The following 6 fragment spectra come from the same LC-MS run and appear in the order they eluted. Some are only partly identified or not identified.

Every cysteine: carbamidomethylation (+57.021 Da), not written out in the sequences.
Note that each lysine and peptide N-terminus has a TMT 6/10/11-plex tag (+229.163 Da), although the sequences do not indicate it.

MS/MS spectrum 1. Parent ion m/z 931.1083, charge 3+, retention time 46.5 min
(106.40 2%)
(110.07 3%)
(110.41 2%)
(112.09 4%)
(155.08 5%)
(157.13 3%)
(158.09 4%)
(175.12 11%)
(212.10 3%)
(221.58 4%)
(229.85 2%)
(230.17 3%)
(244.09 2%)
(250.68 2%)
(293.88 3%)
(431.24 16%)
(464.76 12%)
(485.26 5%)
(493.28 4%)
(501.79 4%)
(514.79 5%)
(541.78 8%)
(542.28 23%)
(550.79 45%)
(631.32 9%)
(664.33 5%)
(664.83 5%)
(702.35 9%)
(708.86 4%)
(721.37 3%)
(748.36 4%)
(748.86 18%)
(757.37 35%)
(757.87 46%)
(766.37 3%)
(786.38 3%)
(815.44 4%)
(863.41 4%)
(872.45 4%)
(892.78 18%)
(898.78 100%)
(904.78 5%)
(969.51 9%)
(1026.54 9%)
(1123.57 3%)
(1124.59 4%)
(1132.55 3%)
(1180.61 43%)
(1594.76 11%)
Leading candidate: RREGAEGDTGS[Phospho]ADGPGPGLAAEQGAR
Reliability: likely, 75%
Competing matches: RREGAEGDT[Phospho]GSADGPGPGLAAEQGAR [unlikely, 20%]
The doubt is over which residue is modified.
Annotation for the first candidate:
imm(R-NH3)	112.09
int(GP)	155.08
y1-NH3	158.09
y1	175.12
int(GPG)	212.10
intact tag	230.17
int(ADG)	244.09
y4	431.24
b6²⁺	464.76
y10²⁺	485.26
b7²⁺	493.28
b8-H2O²⁺	541.78
b8²⁺	550.79
y6	631.32
b11-H3PO4²⁺	664.33
b11-H3PO4²⁺+i	664.83
y7	702.35
b13-H3PO4²⁺	757.37
b13-H3PO4²⁺+i	757.87
y8	815.44
y9	872.45
y10	969.51
y11	1026.54
y13	1180.61

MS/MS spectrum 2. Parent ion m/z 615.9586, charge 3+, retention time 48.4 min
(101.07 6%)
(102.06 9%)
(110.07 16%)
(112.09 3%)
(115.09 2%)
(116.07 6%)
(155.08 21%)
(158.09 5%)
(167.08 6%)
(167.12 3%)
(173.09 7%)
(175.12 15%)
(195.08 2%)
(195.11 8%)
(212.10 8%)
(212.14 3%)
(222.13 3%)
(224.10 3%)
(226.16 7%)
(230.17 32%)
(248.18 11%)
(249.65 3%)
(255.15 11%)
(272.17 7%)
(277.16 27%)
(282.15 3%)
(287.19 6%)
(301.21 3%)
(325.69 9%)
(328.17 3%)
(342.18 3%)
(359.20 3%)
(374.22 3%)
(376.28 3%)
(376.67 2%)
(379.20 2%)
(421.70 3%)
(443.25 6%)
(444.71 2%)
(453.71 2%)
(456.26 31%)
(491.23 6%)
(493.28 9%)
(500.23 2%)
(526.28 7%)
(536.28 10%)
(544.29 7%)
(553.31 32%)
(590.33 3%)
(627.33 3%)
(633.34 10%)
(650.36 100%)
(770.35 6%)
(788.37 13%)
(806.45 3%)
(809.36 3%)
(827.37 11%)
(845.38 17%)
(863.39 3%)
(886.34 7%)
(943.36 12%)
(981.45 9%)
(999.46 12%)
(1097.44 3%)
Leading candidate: GSS[Phospho]TEDGPGVPPPSPR
Reliability: likely, 80%
Competing matches: GSST[Phospho]EDGPGVPPPSPR [unlikely, 15%]
The doubt is over which residue is modified.
Annotation for the first candidate:
imm(E)	102.06
imm(R-NH3)	112.09
int(GP)	155.08
y1-NH3	158.09
int(PP-CO)	167.12
y1	175.12
int(PP)	195.11
int(GPG)	212.10
intact tag	230.17
y2-NH3	255.15
y2	272.17
y5²⁺	277.16
int(PPS)	282.15
b1	287.19
y6²⁺	325.69
y3-NH3	342.18
y3	359.20
b2	374.22
int(PPPS)	379.20
b3-H3PO4	443.25
y4	456.26
y5-NH3	536.28
b4-H3PO4	544.29
y5	553.31
y6-NH3	633.34
y6	650.36
b6-H3PO4	788.37
y8	806.45
b7-H3PO4	845.38
b6	886.34
b7	943.36
b9-H3PO4	999.46
b9	1097.44

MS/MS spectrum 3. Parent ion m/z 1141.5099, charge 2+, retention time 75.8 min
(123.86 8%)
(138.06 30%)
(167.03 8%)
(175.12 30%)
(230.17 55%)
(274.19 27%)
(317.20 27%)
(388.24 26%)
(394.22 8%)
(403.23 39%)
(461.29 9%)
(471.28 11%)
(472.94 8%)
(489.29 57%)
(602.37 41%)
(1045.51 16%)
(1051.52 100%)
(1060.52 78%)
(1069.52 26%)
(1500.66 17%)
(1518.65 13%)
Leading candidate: SATLSS[Phospho]TESTASGM[Oxidation]QDEVR
Reliability: unlikely, 20%
Competing matches: SATLSSTES[Phospho]TASGM[Oxidation]QDEVR [unlikely, 20%]; SATLSSTESTAS[Phospho]GM[Oxidation]QDEVR [unlikely, 15%]; SATLS[Phospho]STESTASGM[Oxidation]QDEVR [unlikely, 15%]; other [unlikely, 30%]
The doubt is over which residue is modified.
Annotation for the first candidate:
y1	175.12
intact tag	230.17
y2	274.19
b1	317.20
b2	388.24
y3	403.23
a3	461.29
b3-H2O	471.28
b3	489.29
b4	602.37

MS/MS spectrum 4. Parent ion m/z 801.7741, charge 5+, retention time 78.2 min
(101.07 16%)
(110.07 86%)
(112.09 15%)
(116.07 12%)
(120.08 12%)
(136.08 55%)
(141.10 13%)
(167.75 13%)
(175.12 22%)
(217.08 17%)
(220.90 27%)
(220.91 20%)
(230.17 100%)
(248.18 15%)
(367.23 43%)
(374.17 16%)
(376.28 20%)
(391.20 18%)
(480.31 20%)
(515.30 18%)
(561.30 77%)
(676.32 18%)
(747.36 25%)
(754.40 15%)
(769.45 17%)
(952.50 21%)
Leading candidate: HLTQQDTRPAEQSLDM[Oxidation]DDKDYS[Phospho]EADGLSER
Reliability: unlikely, 30%
Competing matches: HLTQQDTRPAEQS[Phospho]LDM[Oxidation]DDKDYSEADGLSER [unlikely, 30%]; HLTQQDT[Phospho]RPAEQSLDM[Oxidation]DDKDYSEADGLSER [unlikely, 20%]; HLT[Phospho]QQDTRPAEQSLDM[Oxidation]DDKDYSEADGLSER [unlikely, 5%]; other [unlikely, 15%]
The doubt is over which residue is modified.
Annotation for the first candidate:
imm(Q)	101.07
imm(H)	110.07
imm(R-NH3)	112.09
imm(Y)	136.08
y1	175.12
int(DT)	217.08
intact tag	230.17
b1	367.23
y3-NH3	374.17
y3	391.20
b2	480.31
y5	561.30
y6	676.32
y7	747.36
b6	952.50

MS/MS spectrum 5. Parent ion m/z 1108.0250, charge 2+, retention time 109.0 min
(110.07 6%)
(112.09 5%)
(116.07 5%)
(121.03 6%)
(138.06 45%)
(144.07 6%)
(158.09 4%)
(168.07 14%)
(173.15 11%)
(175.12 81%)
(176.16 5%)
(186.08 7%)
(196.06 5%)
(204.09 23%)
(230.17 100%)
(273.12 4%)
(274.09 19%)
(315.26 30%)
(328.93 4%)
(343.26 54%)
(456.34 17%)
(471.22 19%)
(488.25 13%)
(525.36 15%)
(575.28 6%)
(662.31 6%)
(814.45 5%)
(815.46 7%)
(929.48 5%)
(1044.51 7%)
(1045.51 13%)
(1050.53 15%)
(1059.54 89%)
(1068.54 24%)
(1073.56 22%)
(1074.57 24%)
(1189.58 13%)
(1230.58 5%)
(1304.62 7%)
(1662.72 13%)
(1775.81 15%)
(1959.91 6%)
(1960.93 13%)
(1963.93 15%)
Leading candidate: LLS[Phospho]SSDDDANILSSPTDR
Reliability: likely, 80%
Competing matches: LLSSS[Phospho]DDDANILSSPTDR [unlikely, 10%]; LLSS[Phospho]SDDDANILSSPTDR [unlikely, 10%]
The doubt is over which residue is modified.
Annotation for the first candidate:
imm(R-NH3)	112.09
y1-NH3	158.09
y1	175.12
intact tag	230.17
y2-NH3	273.12
a1	315.26
b1	343.26
b2	456.34
y4-NH3	471.22
y4	488.25
b3-H3PO4	525.36
y5	575.28
y6	662.31
b6-H3PO4	814.45
b7-H3PO4	929.48
b8-H3PO4	1044.51
y10	1073.56

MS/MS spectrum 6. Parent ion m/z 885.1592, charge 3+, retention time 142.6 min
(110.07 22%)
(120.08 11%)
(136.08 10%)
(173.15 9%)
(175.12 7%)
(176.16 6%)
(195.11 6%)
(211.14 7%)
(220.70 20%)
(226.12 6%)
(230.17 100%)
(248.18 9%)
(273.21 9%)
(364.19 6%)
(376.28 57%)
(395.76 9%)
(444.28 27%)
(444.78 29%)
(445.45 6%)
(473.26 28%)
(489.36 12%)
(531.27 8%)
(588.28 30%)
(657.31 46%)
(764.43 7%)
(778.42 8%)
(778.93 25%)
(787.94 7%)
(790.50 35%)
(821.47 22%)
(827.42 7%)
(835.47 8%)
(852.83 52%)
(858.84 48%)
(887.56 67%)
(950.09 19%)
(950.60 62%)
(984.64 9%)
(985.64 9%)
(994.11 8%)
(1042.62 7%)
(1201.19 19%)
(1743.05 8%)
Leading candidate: QDDS[Phospho]PPRPIIGPALPPGFIK
Reliability: probable, 90%
Competing matches: none
Annotation:
imm(F)	120.08
int(GPA)	226.12
intact tag	230.17
y1	376.28
y5²⁺	395.76
y6²⁺	444.28
y6²⁺+i	444.78
b2	473.26
y2	489.36
b3	588.28
b4-H3PO4	657.31
b13-H3PO4²⁺	778.42
y5	790.50
b13²⁺	827.42
y6	887.56
y16²⁺	950.09

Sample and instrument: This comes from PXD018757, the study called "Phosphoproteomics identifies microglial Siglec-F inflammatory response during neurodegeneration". The sample comes from Mus musculus. Phosphoproteomics of mouse models of neurodegeneration (CK-p25, 5XFAD, Tau P301S) in hippocampus and cortex, compared with wild-type or control mice. TMT-multiplexed peptides were enriched for phosphotyrosine, MAPK/CDK substrate motifs or global phosphopeptides. Sample conditions: method: TMT labelled, phosphopeptide enrichment, LC-MS/MS. The proteins underwent trypsin digestion. Precursors were fragmented using HCD.